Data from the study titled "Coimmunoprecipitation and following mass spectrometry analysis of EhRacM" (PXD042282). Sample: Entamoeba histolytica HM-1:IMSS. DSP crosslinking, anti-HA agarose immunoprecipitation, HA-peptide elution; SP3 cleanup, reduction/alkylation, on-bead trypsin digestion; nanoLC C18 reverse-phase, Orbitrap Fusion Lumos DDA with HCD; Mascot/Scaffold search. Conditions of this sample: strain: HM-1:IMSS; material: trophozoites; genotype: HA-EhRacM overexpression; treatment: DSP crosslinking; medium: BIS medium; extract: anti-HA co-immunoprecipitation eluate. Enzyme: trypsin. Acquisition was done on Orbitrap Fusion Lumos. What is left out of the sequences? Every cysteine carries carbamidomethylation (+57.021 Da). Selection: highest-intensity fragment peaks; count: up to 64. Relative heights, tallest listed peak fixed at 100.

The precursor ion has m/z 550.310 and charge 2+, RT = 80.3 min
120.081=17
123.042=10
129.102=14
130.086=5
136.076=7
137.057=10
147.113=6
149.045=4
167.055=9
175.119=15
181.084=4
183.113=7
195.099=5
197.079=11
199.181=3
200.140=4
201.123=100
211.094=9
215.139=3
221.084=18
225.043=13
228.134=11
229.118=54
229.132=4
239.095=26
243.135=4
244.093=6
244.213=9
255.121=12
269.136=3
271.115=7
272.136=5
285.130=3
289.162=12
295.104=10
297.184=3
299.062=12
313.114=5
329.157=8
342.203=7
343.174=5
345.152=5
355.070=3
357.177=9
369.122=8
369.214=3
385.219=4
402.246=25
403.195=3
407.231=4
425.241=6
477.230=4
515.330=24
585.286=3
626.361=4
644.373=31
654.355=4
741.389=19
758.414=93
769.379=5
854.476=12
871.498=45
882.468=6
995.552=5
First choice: DLLNEILNR (prob. 99%)
Molecular formula: C47H82N14O16; Calculated monoisotopic mass: 1098.6033 Da; Cleavages seen: 7 of 8; Source protein: Nucleoporin (EHI_098830, C4M876)
Marked peaks: y1 at 175.119 | y2 at 289.162 | y3 at 402.246 | y4 at 515.330 | y5 at 644.373 | y6 at 758.414 | y7 at 871.498 | b2 at 229.118 | b3 at 342.203 | b5 at 585.286 | y2-NH3 at 272.136 | y3-NH3 at 385.219 | y5-H2O at 626.361 | y6-NH3 at 741.389 | y7-NH3 at 854.476 | a2 at 201.123 | int LN-CO at 200.140 | int EI-CO at 215.139 | int LN at 228.134 | int EI at 243.135 | int NE at 244.093 | int LNE at 357.177